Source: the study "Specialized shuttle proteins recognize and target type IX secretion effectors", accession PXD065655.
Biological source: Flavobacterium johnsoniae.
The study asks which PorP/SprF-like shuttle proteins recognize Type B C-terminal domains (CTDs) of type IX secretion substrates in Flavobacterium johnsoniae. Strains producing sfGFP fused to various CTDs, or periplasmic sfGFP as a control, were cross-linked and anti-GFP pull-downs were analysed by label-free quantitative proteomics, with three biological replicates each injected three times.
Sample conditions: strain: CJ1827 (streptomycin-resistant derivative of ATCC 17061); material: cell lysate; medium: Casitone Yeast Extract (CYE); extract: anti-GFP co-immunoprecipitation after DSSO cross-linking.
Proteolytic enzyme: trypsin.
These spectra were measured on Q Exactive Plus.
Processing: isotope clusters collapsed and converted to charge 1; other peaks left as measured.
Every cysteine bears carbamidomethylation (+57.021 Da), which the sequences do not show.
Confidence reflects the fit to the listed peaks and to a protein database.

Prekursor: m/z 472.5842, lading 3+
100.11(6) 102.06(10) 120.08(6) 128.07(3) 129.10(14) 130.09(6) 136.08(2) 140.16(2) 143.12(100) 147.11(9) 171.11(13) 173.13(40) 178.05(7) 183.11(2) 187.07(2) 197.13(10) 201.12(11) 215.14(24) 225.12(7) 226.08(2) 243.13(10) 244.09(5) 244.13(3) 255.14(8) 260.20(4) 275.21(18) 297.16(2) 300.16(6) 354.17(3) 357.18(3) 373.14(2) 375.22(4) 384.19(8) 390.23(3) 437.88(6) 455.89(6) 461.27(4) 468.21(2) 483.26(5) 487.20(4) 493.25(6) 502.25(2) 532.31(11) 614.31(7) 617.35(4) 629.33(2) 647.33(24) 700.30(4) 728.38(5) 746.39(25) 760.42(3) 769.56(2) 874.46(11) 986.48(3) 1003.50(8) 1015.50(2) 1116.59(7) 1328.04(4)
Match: GIELENIDAADKK, probability 99%
Elemental formula: C60H102N16O23
Precursor mass error: +0.3 ppm
Precursor neutral mass: 1414.731 Da
Stretches of unproven order: G1-I2
Peak labels: Imm-E at 102.06, y1-H2O at 129.10, y1-NH3 at 130.09, a2 at 143.12, y1 at 147.11, b2 at 171.11, DA internal at 187.07, IE-CO internal at 215.14, IE-H2O internal at 225.12, EN-H2O internal at 226.08, IE internal at 243.13, EN internal at 244.09, DK internal at 244.13, y2 at 275.21, b3 at 300.16, LEN internal at 357.18, DAAD internal at 373.14, y3 at 390.23, y4 at 461.27, y9-H2O²⁺ at 493.25, y9²⁺ at 502.25, y5 at 532.31, y11-H2O²⁺ at 614.31, y6 at 647.33, y7 at 760.42, y8 at 874.46, y9-NH3 at 986.48, y9 at 1003.50, y10 at 1116.59